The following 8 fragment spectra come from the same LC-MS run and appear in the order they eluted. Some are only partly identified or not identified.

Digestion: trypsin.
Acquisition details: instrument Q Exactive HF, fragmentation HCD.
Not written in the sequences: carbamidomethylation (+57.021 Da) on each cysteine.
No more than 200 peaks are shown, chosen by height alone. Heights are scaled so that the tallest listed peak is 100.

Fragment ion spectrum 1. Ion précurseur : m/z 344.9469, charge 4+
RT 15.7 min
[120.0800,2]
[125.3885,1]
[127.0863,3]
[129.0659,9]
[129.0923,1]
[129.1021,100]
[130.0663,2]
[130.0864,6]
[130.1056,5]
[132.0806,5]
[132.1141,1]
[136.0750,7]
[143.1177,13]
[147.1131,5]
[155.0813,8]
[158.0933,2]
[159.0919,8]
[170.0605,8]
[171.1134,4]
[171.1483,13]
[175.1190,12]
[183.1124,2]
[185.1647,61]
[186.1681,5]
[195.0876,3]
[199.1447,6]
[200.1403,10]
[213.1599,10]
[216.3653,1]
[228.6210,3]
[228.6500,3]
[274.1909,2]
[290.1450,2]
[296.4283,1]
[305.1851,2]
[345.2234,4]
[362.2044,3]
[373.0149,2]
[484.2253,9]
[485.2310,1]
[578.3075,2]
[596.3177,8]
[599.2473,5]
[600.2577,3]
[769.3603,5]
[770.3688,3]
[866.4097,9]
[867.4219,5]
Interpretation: VLVAKPGLDGHDR
Chance of being right: 0.99
Lower-ranked matches: nothing close
Error: +0.9 ppm
Order taken from the database: V1-L2, V3-K5, G7-L8, G10-H11
Peak labels:
ion	m/z
y1	175.1190
y2	290.1450
y4	484.2253
y5	599.2473
y7	769.3603
y8	866.4097
b2	213.1599
y1-17	158.0933
a2	185.1647
a2+i	186.1681
y4+i	485.2310
y7+i	770.3688

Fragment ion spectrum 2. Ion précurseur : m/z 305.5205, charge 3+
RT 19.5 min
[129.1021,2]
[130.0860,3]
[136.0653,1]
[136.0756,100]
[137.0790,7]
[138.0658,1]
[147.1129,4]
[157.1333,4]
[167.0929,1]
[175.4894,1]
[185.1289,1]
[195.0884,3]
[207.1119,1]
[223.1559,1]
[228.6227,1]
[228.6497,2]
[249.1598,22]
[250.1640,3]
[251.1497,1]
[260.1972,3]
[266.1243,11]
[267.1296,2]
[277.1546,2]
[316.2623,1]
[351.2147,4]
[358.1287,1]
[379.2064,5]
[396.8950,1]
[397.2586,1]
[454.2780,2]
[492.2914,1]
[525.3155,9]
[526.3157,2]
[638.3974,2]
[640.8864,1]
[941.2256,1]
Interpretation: IYLAGHIK
Chance of being right: 0.50
Lower-ranked matches: LYLAGHIK (0.50)
Leucine and isoleucine cannot be told apart here.
Peak labels (best match):
ion	m/z
y1	147.1129
y2	260.1972
y3	397.2586
y4	454.2780
y5	525.3155
y6	638.3974
b2	277.1546
y1-18	129.1021
y1-17	130.0860
a2	249.1598
internal-LA-28	157.1333
internal-GH-28	167.0929
internal-LA	185.1289
internal-GH	195.0884
internal-HI-28	223.1559
internal-HI	251.1497
internal-AGH	266.1243
internal-LAGH	379.2064
Y immonium	136.0756
Y immonium+i	137.0790
a2+i	250.1640
internal-AGH+i	267.1296
y5+i	526.3157

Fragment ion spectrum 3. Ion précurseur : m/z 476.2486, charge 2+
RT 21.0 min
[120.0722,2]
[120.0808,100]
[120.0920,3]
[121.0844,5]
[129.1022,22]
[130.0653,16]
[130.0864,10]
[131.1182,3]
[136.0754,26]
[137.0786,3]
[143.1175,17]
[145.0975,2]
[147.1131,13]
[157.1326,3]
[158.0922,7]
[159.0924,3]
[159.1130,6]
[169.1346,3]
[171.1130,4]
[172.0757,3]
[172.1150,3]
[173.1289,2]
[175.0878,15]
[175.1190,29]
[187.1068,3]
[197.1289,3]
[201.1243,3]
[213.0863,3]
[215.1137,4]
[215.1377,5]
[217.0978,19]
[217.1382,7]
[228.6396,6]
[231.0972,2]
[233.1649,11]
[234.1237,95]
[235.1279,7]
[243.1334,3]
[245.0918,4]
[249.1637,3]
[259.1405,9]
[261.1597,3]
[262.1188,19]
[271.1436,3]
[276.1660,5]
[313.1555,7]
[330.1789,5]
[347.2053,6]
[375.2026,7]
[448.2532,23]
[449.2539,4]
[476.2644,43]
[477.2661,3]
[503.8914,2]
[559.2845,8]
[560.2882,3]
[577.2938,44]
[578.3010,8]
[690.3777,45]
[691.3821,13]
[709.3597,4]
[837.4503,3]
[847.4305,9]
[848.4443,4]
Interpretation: NFIETATR
Chance of being right: 0.99
Lower-ranked matches: nothing close
Error: +0.5 ppm
Order taken from the database: none
Peak labels:
ion	m/z
y1	175.1190
y2	276.1660
y3	347.2053
y4	448.2532
y5	577.2938
y6	690.3777
y7	837.4503
b2	262.1188
b3	375.2026
y1-17	158.0922
y2-17	259.1405
y3-17	330.1789
y5-18	559.2845
b2-17	245.0918
a2	234.1237
internal-ET-18	213.0863
internal-IE-28	215.1377
internal-ET	231.0972
internal-FI-28	233.1649
internal-IE	243.1334
internal-FI	261.1597
F immonium	120.0808
F immonium+i	121.0844
a2+i	235.1279
y4+i	449.2539
y5-18+i	560.2882
y5+i	578.3010
y6+i	691.3821

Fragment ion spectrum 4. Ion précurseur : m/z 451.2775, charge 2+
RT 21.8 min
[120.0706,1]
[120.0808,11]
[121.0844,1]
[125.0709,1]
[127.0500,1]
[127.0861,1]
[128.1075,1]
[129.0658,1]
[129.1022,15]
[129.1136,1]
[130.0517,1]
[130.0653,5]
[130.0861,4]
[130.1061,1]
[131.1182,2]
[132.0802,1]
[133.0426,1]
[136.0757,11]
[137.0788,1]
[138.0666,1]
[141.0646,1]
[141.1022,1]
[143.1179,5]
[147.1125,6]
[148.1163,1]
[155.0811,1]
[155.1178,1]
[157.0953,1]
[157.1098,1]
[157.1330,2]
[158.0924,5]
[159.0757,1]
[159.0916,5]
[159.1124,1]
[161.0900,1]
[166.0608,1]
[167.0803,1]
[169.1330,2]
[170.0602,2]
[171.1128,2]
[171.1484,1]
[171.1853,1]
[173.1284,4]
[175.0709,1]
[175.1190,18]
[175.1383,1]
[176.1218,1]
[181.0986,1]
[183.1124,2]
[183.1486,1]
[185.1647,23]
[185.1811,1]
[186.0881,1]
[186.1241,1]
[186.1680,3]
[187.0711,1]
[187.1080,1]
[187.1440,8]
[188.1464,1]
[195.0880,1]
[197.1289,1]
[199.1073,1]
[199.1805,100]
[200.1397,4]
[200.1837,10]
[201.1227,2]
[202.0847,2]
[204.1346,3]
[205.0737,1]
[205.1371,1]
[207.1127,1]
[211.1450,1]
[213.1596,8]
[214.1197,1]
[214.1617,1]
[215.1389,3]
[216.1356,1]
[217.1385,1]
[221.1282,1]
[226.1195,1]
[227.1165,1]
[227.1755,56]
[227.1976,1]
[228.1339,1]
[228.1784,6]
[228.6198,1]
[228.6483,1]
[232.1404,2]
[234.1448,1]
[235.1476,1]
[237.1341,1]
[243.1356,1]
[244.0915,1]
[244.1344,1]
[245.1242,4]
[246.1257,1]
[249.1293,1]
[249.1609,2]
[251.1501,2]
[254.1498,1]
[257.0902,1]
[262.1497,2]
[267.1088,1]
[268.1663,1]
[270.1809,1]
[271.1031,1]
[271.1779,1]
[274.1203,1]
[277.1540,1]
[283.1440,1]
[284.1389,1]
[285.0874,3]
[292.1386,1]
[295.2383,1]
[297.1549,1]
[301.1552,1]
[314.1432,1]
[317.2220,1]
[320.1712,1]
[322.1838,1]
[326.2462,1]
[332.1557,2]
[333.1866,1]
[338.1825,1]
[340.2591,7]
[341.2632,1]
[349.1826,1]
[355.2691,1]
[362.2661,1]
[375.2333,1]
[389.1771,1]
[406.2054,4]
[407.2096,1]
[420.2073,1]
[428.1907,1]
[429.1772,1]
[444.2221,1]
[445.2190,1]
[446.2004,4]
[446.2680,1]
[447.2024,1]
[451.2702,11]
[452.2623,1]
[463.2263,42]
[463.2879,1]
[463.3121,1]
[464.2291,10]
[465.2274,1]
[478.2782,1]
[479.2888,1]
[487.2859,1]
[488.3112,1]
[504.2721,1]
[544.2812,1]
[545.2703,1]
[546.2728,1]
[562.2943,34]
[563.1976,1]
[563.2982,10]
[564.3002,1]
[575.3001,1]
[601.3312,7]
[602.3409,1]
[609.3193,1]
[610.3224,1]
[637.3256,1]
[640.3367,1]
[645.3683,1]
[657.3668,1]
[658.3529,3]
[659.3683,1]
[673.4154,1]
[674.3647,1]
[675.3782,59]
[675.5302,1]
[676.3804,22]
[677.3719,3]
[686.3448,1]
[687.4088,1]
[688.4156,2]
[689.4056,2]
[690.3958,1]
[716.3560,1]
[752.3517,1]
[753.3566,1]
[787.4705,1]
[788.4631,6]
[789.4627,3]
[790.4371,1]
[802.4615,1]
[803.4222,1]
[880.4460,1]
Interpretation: IILVGGSSR
Chance of being right: 0.99
Lower-ranked matches: nothing close
Error: +1.3 ppm
Order taken from the database: none
Peak labels:
ion	m/z
y1	175.1190
y2	262.1497
y3	349.1826
y4	406.2054
y5	463.2263
y6	562.2943
y7	675.3782
y8	788.4631
b2	227.1755
b3	340.2591
y1-18	157.1098
y1-17	158.0924
y2-17	245.1242
y3-17	332.1557
y4-17	389.1771
y5-18	445.2190
y5-17	446.2004
y6-18	544.2812
y6-17	545.2703
y7-18	657.3668
y7-17	658.3529
a2	199.1805
internal-VG-28	129.1022
internal-VG	157.0953
internal-SS	175.0709
internal-LV-28	185.1647
internal-LV	213.1596
internal-VGG	214.1197
internal-LVG	270.1809
internal-ILV	326.2462
R immonium	129.1136
y1+i	176.1218
a2+i	200.1837
internal-LV+i	214.1617
b2+i	228.1784
y2-17+i	246.1257
b3+i	341.2632
y4+i	407.2096
y5-17+i	447.2024
y5+i	464.2291
y6-17+i	546.2728
y6+i	563.2982
y6+2i	564.3002
y7+i	676.3804
y8+i	789.4627

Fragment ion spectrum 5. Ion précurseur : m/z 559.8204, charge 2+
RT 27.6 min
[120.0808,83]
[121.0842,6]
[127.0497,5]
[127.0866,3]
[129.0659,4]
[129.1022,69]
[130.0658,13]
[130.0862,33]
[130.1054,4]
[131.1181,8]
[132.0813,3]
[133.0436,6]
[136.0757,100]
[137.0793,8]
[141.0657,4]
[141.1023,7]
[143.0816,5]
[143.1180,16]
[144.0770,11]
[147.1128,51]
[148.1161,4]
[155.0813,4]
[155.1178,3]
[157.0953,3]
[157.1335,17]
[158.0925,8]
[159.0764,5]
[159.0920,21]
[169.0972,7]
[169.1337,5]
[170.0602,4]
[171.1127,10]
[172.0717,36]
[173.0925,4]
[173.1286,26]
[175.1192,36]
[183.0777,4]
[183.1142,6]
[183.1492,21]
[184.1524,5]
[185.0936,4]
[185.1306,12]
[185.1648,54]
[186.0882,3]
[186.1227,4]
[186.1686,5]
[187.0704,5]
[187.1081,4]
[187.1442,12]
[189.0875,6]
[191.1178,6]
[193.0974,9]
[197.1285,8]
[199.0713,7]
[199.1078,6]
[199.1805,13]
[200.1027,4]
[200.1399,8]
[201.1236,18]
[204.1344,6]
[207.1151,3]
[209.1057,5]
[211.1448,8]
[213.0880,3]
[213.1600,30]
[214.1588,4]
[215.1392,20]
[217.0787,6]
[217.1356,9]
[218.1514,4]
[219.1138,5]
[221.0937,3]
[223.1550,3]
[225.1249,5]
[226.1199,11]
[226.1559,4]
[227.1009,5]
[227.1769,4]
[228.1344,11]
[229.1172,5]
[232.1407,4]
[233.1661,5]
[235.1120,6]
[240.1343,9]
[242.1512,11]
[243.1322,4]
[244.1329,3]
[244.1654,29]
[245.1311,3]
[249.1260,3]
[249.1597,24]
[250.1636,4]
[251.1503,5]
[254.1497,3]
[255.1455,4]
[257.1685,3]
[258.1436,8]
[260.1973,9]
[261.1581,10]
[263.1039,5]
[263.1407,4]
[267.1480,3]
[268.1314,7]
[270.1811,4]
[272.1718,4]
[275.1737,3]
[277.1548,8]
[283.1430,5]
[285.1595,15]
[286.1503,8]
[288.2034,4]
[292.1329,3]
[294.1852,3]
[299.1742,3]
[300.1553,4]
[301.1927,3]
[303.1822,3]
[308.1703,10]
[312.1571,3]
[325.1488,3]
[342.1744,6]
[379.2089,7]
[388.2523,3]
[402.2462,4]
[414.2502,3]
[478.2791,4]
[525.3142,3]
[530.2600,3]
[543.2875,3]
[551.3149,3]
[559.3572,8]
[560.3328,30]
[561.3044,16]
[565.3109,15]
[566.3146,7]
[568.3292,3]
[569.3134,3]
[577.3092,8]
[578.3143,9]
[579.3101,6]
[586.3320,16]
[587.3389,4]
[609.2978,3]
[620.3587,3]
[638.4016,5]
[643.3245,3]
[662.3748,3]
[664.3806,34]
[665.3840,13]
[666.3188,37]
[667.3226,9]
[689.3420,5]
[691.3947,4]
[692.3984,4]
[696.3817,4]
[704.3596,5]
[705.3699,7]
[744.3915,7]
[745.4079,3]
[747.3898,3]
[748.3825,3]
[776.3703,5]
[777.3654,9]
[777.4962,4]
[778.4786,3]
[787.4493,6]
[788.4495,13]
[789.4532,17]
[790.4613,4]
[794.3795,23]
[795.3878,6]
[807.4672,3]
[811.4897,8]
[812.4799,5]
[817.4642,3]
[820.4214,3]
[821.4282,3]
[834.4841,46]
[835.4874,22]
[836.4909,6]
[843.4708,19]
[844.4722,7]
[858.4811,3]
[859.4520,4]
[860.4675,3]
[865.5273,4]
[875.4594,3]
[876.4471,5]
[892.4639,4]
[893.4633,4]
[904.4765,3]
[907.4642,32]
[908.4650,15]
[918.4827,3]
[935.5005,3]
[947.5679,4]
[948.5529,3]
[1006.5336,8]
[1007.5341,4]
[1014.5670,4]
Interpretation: NGLGIVYVQR
Chance of being right: 0.99
Lower-ranked matches: nothing close
Error: +1.7 ppm
Order taken from the database: N1-G2, V8-Q9
Peak labels:
ion	m/z
y1	175.1192
y3	402.2462
y4	565.3109
y5	664.3806
y7	834.4841
y8	947.5679
b2	172.0717
b3	285.1595
b4	342.1744
y1-17	158.0925
y2-17	286.1503
y7-17	817.4642
b3-18	267.1480
b3-17	268.1314
b4-17	325.1488
a2	144.0770
internal-GLG	228.1344
internal-GIV	270.1811
Y immonium	136.0757
Y immonium+i	137.0793
y4+i	566.3146
y5+i	665.3840
y7+i	835.4874
y7+2i	836.4909

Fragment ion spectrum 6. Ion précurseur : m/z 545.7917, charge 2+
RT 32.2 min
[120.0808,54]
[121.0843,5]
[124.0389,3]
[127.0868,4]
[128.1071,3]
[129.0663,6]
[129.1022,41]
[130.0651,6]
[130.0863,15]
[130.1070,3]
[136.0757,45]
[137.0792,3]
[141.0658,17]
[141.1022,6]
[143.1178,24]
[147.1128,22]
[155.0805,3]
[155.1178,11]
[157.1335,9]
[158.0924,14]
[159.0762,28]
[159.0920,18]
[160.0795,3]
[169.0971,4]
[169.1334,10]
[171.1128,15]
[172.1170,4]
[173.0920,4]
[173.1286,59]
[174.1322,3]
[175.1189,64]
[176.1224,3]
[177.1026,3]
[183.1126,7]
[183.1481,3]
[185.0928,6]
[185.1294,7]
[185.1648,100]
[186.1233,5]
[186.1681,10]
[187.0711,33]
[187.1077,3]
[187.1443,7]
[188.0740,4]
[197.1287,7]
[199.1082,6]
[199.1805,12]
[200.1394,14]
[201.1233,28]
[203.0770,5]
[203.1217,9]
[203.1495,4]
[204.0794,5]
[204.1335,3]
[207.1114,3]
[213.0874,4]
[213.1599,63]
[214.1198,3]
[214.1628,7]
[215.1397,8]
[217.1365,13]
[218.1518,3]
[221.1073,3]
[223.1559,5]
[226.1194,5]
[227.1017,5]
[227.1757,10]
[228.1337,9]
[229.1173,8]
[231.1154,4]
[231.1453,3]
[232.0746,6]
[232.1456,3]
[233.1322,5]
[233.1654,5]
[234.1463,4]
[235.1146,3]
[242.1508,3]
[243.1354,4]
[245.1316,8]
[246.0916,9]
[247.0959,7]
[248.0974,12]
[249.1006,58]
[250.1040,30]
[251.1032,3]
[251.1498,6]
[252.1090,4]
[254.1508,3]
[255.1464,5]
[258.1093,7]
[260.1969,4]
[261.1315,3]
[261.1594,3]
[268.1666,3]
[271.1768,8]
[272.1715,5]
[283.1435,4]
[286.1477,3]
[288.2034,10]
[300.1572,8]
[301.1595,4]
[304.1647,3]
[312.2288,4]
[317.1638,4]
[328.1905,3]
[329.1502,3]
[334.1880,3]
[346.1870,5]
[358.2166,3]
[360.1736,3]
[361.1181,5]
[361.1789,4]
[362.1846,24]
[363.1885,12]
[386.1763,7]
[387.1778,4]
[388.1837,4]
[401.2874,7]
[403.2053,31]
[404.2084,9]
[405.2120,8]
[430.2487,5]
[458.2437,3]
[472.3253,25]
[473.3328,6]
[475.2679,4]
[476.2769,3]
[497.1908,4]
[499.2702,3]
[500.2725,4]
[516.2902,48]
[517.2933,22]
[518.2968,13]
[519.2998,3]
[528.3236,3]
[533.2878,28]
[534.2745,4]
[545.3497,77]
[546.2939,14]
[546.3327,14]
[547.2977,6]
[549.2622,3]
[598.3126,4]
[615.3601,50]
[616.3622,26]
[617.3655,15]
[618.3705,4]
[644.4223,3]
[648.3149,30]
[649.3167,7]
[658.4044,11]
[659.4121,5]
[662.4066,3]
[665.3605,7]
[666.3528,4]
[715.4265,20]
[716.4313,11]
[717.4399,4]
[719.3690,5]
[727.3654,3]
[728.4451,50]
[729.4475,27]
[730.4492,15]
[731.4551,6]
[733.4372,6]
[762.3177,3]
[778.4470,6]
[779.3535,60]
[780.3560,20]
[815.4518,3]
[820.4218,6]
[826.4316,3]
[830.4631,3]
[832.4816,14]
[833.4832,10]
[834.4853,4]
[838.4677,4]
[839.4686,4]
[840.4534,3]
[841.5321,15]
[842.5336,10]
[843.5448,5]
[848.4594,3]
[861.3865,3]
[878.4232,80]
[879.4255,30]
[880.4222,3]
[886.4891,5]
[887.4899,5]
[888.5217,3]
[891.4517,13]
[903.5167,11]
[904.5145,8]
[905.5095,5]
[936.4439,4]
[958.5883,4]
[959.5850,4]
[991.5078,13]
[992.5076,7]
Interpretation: VLVMDNMLR
Chance of being right: 0.99
Lower-ranked matches: nothing close
Error: +1.3 ppm
Order taken from the database: N6-M7
Peak labels:
ion	m/z
y1	175.1189
y2	288.2034
y4	533.2878
y5	648.3149
y6	779.3535
y7	878.4232
y8	991.5078
b2	213.1599
b3	312.2288
y1-17	158.0924
y2-17	271.1768
a2	185.1648
internal-MDN	361.1181
y1+i	176.1224
a2+i	186.1681
b2+i	214.1628
y5+i	649.3167
y6+i	780.3560
y7+i	879.4255
y7+2i	880.4222
y8+i	992.5076

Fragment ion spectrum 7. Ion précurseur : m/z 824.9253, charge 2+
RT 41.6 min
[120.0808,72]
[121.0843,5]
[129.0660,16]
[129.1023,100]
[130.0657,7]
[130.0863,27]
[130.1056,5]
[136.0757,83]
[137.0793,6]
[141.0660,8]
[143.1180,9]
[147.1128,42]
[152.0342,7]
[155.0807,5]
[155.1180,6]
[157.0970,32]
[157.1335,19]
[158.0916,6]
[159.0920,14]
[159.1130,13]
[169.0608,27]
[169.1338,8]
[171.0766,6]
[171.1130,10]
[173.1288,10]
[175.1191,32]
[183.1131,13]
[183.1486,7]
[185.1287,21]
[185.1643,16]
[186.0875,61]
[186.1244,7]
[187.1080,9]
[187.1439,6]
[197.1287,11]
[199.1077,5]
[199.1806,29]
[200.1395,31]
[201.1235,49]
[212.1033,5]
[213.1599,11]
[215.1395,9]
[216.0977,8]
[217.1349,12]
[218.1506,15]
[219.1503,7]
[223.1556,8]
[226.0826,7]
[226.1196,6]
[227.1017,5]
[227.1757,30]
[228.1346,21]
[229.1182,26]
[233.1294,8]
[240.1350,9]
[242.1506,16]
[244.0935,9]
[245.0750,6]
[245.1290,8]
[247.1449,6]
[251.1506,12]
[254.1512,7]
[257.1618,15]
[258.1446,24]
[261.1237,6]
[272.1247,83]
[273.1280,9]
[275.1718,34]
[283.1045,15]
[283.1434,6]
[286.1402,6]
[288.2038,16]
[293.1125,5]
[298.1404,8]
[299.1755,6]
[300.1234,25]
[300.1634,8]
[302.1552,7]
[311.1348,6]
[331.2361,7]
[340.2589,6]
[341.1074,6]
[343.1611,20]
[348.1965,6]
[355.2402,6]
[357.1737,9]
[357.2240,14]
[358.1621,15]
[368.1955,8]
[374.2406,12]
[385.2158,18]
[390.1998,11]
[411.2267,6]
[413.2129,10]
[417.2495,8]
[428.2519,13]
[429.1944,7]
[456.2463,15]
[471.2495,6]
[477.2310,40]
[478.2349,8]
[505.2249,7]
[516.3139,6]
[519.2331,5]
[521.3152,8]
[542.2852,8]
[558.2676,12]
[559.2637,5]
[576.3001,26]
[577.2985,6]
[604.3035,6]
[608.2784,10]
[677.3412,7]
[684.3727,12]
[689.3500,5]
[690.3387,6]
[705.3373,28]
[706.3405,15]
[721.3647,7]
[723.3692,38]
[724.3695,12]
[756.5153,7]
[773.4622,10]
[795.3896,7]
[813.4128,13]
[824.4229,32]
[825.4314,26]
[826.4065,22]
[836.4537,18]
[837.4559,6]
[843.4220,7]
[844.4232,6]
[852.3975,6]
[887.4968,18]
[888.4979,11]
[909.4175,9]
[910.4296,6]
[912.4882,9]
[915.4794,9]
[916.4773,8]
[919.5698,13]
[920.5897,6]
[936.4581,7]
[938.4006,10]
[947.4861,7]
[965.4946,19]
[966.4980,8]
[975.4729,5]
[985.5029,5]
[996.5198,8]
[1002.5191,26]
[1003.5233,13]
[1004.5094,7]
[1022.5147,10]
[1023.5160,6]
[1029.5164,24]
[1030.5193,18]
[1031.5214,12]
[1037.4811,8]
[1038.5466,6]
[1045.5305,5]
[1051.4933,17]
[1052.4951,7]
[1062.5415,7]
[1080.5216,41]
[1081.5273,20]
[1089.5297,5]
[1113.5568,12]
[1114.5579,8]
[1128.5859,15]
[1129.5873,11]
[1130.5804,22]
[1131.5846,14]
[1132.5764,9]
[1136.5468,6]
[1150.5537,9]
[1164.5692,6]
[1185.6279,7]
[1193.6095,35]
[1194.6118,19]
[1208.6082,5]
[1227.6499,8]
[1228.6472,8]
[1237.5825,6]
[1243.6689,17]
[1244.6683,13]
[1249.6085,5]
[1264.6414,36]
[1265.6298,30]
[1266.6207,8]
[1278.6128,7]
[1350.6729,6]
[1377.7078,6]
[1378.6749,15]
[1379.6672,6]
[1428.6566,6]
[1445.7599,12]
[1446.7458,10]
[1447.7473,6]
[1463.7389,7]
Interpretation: GVDIALDEIFVSDGAK
Chance of being right: 0.99
Lower-ranked matches: nothing close
Error: +0.3 ppm
Order taken from the database: G1-V2
Peak labels:
ion	m/z
y1	147.1128
y2	218.1506
y3	275.1718
y4	390.1998
y5	477.2310
y6	576.3001
y7	723.3692
y8	836.4537
y9	965.4946
y10	1080.5216
y11	1193.6095
y12	1264.6414
b2	157.0970
b3	272.1247
b5	456.2463
y1-17	130.0863
y2-18	200.1395
y2-17	201.1235
y3-18	257.1618
y3-17	258.1446
y9-18	947.4861
b8-18	795.3896
a2	129.1023
a5	428.2519
internal-DGA	244.0935
internal-LDE	358.1621
internal-LDEI	471.2495
F immonium	120.0808
F immonium+i	121.0843
a2+i	130.1056
b3+i	273.1280
y5+i	478.2349
y6+i	577.2985
y7+i	724.3695
y8+i	837.4559
y9+i	966.4980
y10+i	1081.5273
y11+i	1194.6118
Probably co-isolated: SVYAHFPINVVIQDNGSLVEIR [z=3] - y1 175.1191, b2 187.1080, y2 288.2038, y3 417.2495, y4 516.3139, b5 558.2676, b6 705.3373, y8 887.4968, b8 915.4794, y9 1002.5191, b9 1029.5164, b10 1128.5859, y10 1130.5804, b11 1227.6499, y11 1243.6689

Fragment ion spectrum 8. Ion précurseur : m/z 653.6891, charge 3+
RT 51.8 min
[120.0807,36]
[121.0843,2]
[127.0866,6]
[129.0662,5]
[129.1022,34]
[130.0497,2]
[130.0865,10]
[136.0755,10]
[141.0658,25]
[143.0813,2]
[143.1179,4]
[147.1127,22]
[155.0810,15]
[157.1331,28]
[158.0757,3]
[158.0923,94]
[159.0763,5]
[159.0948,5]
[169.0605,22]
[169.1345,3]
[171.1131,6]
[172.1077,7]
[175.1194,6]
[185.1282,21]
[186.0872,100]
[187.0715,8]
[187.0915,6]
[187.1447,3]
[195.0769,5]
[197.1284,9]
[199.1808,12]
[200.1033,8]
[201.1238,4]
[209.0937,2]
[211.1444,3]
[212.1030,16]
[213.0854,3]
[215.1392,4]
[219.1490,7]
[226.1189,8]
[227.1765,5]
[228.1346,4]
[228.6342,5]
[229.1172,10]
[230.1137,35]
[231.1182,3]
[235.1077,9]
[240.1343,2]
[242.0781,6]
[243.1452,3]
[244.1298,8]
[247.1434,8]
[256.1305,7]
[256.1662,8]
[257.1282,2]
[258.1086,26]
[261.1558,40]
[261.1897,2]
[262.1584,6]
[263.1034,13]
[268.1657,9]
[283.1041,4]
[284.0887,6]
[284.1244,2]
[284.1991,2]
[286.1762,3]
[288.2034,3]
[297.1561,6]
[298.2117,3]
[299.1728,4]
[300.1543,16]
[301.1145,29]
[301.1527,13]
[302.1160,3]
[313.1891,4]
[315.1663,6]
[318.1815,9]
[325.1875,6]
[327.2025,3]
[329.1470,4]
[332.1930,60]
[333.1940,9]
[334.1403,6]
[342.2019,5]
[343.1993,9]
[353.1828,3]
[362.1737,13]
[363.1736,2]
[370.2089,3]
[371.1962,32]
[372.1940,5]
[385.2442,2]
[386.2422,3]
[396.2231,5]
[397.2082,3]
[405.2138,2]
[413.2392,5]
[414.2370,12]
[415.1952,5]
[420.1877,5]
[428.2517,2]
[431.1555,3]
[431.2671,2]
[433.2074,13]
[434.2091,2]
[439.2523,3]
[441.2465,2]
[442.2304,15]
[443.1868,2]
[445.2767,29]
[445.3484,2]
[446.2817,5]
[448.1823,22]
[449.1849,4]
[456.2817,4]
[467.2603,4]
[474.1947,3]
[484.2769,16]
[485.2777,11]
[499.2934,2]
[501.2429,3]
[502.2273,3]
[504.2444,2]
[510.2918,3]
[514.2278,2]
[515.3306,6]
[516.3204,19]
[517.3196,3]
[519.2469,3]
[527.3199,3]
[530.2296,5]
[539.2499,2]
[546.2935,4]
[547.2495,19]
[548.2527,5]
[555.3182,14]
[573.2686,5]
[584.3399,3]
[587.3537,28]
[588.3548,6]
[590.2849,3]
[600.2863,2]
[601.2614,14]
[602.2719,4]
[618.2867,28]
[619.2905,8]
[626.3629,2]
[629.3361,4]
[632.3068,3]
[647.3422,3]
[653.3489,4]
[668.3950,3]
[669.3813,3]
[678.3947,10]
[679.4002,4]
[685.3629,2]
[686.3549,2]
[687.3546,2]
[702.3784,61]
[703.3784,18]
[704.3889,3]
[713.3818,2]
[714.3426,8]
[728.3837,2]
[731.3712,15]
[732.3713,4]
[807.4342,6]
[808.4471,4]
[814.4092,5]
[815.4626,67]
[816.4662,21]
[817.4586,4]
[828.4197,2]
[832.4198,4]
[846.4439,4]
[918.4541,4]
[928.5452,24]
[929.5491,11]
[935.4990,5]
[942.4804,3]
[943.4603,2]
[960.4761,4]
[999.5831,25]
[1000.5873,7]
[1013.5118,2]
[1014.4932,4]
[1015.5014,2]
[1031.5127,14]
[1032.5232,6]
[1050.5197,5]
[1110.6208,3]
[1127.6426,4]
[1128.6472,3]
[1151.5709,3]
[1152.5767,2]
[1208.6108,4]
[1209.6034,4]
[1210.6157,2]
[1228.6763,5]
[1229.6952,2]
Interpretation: NADFVALTQAILDAAIANK
Chance of being right: 0.99
Lower-ranked matches: nothing close
Error: -0.9 ppm
Order taken from the database: N1-A2
Peak labels:
ion	m/z
y1	147.1127
y2	261.1558
y3	332.1930
y4	445.2767
y6	587.3537
y7	702.3784
y8	815.4626
y9	928.5452
y10	999.5831
y11	1127.6426
b2	186.0872
b3	301.1145
b4	448.1823
b5	547.2495
b6	618.2867
b7	731.3712
b8	832.4198
b9	960.4761
b10	1031.5127
y1-18	129.1022
y1-17	130.0865
y2-18	243.1452
y2-17	244.1298
y3-17	315.1663
y4-17	428.2517
y11-17	1110.6208
y11-18^2	555.3182
b2-17	169.0605
b3-18	283.1041
b3-17	284.0887
b4-17	431.1555
b5-17	530.2296
b6-17	601.2614
b7-17	714.3426
b8-18	814.4092
b9-17	943.4603
b10-18	1013.5118
b10-17	1014.4932
a2	158.0923
a4	420.1877
a7	703.3784
internal-AA	143.0813
internal-VA-28	143.1179
internal-AL-28	157.1331
internal-AD-28	159.0763
internal-VA	171.1131
internal-QA-28	172.1077
internal-AL	185.1282
internal-AD	187.0715
internal-LT-28	187.1447
internal-LT-18	197.1284
internal-IL-28	199.1808
internal-QA	200.1033
internal-LD-28	201.1238
internal-TQ-18	212.1030
internal-LT	215.1392
internal-FV-28	219.1490
internal-IL	227.1765
internal-LD	229.1172
internal-TQ	230.1137
internal-DF-28	235.1077
internal-FV	247.1434
internal-AAI	256.1662
internal-DAA	258.1086
internal-DF	263.1034
internal-ALT-18	268.1657
internal-VAL	284.1991
internal-ALT	286.1762
internal-AIL	298.2117
internal-IAN	299.1728
internal-LDA	300.1543
internal-TQA	301.1527
internal-QAI	313.1891
internal-FVA	318.1815
internal-LTQ-18	325.1875
internal-AAIA	327.2025
internal-ADF	334.1403
internal-ILD	342.2019
internal-LTQ	343.1993
internal-DFV	362.1737
internal-AIAN	370.2089
internal-VALT	385.2442
internal-AILD	413.2392
internal-ALTQ	414.2370
internal-FVAL	431.2671
internal-ADFV	433.2074
F immonium	120.0807
F immonium+i	121.0843
a2+i	159.0948
b2+i	187.0915
internal-TQ+i	231.1182
y2+i	262.1584
b3+i	302.1160
y3+i	333.1940
internal-DFV+i	363.1736
internal-ADFV+i	434.2091
y4+i	446.2817
b4+i	449.1849
b5+i	548.2527
y6+i	588.3548
b6+i	619.2905
b7+i	732.3713
y8+i	816.4662
y9+i	929.5491
y10+i	1000.5873
b10-17+i	1015.5014
b10+i	1032.5232
y11+i	1128.6472